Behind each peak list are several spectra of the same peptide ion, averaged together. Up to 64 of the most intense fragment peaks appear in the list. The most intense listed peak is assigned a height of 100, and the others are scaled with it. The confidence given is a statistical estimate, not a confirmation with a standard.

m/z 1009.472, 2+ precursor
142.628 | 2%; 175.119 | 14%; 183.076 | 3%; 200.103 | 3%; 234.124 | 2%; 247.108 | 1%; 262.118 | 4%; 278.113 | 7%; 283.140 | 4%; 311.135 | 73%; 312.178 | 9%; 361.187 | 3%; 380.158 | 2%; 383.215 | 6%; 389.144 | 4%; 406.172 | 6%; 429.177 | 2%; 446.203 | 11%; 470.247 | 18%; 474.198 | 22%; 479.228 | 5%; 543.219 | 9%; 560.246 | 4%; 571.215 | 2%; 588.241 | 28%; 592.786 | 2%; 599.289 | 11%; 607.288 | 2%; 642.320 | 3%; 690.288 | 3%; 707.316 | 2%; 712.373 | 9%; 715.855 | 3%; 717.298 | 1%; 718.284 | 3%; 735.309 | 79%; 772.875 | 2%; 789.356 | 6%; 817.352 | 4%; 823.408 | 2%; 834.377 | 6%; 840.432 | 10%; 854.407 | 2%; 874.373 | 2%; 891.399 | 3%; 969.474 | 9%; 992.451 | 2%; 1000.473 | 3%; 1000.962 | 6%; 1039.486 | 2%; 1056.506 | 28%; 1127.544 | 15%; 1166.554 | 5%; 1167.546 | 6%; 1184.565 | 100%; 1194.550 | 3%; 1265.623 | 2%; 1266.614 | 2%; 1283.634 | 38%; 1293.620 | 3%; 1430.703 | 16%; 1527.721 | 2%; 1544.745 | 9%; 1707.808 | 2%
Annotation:
m/z 175.119: y1+
m/z 312.178: y2+
m/z 383.215: y3+
m/z 470.247: y4+
m/z 599.289: y5+
m/z 712.373: y6+
m/z 840.432: y7+
m/z 969.474: y8+
m/z 1056.506: y9+
m/z 1127.544: y10+
m/z 1184.565: y11+
m/z 592.786: y11++
m/z 1283.634: y12+
m/z 642.320: y12++
m/z 1430.703: y13+
m/z 715.855: y13++
m/z 1544.745: y14+
m/z 772.875: y14++
m/z 1707.808: y15+
m/z 854.407: y15++
m/z 183.076: b2+
m/z 311.135: b3+
m/z 474.198: b4+
m/z 588.241: b5+
m/z 735.309: b6+
m/z 834.377: b7+
m/z 891.399: b8+
m/z 823.408: y7-NH3+
m/z 1039.486: y9-NH3+
m/z 1166.554: y11-H2O+
m/z 1167.546: y11-NH3+
m/z 1265.623: y12-H2O+
m/z 1266.614: y12-NH3+
m/z 1527.721: y14-NH3+
m/z 571.215: b5-NH3+
m/z 717.298: b6-H2O+
m/z 718.284: b6-NH3+
m/z 817.352: b7-NH3+
m/z 874.373: b8-NH3+
m/z 283.140: a3+
m/z 446.203: a4+
m/z 560.246: a5+
m/z 707.316: a6+
m/z 1000.473: precursor-H2O++
m/z 1000.962: precursor-NH3++
m/z 200.103: internal-AQ
m/z 234.124: internal-NF-CO
m/z 262.118: internal-NF
m/z 278.113: internal-YN
m/z 361.187: internal-NFV
m/z 406.172: internal-QYN
Candidate peptides: {"Q(-17.03)AQYNFVGASEQLESAHR": "high, 99%"}
Modifications: cyclisation to pyroglutamate on Q1; Elemental formula: C87H128N26O30; Monoisotopic mass: 2016.9290 Da; Explained intensity: 93%; Species: Escherichia coli

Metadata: Species of origin: Escherichia coli. These are HCD spectra.